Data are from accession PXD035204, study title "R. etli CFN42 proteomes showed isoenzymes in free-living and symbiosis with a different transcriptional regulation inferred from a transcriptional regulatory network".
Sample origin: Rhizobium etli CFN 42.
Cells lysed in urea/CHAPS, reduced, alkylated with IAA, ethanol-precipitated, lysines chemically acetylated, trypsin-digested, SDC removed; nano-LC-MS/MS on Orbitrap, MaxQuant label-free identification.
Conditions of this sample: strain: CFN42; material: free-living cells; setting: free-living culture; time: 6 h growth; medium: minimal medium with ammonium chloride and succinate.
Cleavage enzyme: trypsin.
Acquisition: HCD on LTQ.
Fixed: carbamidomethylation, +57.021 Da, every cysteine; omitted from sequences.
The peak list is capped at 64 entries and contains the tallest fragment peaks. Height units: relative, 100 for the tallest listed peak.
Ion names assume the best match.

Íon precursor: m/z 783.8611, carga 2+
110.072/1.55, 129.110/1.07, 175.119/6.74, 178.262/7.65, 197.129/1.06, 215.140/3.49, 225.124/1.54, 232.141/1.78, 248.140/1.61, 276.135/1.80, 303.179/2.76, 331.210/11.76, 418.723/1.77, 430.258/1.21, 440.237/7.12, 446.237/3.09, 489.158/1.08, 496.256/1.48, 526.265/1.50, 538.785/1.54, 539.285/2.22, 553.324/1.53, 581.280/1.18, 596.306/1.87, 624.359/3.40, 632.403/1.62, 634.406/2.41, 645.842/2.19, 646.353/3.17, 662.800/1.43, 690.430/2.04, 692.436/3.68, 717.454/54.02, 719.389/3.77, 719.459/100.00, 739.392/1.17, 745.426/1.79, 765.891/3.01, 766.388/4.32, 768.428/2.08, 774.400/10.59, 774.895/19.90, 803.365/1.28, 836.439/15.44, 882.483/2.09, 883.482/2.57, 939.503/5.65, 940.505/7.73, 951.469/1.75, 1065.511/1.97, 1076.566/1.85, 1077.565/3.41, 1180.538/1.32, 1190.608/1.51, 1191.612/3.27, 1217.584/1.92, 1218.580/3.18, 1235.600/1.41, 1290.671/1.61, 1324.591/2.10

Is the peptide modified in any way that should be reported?
Yes, as follows: deamidation on N5.

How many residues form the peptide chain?
15 residues.

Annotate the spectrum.
175.119 y1 | 232.141 y2 | 303.179 y3 | 440.237 y4 | 553.324 y5 | 624.359 y6 | 739.392 y7 | 836.439 y8 | 418.723 y8^2 | 951.469 y9 | 1065.511 y10 | 1180.538 y11 | 1324.591 y13 | 662.800 y13^2 | 225.124 b2-18 | 215.140 a2 | 110.072 imm. H

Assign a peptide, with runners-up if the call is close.
ELGSN[Deamidated]NDPDAIHAGR - fairly confident, 95%

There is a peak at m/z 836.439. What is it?
m/z 836.439 corresponds to y8, i.e. the last 8 residues (PDAIHAGR), charge 1+.

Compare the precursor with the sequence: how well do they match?
Calculated m/z: 783.8608; error: +0.4 ppm.

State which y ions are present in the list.
y1, y2, y3, y4, y5, y6, y7, y8, y9, y10, y11 and y13.